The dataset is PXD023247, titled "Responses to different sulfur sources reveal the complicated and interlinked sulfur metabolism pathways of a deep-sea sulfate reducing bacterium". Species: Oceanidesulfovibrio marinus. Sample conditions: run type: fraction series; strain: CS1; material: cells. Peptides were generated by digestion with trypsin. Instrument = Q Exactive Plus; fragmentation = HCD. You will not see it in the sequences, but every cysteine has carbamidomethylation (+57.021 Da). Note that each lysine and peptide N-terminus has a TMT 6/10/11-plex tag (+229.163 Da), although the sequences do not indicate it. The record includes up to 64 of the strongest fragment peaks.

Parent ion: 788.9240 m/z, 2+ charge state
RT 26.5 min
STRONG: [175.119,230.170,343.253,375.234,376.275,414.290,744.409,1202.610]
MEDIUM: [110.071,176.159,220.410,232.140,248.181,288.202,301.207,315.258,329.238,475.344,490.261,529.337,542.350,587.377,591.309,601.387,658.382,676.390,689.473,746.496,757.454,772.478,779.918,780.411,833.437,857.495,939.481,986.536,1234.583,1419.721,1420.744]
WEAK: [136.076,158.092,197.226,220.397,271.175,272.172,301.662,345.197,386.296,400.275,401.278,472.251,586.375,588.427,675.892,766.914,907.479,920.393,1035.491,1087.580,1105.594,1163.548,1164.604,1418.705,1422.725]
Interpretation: IAQSDIETDSLR [0.99]
Modified residues: only the fixed ones
Chemical formula: C63[13C]4H114N17[15N]O25
Calculated mass: 1575.8307 Da
Precursor error: +1.7 ppm
Explained intensity: 61%
Bonds covered: 10 of 11
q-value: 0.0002
Taxon: Oceanidesulfovibrio marinus
Observed mass: 1575.833 Da
Order not shown by the fragments: S4-D5
Interpreted peaks:
y1: 175.119
y2: 288.202
y3: 375.234
y4: 490.261
y5: 591.309
y7: 833.437
y9: 1035.491
y10: 1163.548
y11: 1234.583
b1: 343.253
b2: 414.290
b3: 542.350
b5: 744.409
b6: 857.495
b7: 986.536
b8: 1087.580
b9: 1202.610
y1-NH3: 158.092
y2-NH3: 271.175
y4-H2O: 472.251
a1: 315.258
a2: 386.296
prec-H2O++: 779.918
prec-NH3++: 780.411
tag ion: 230.170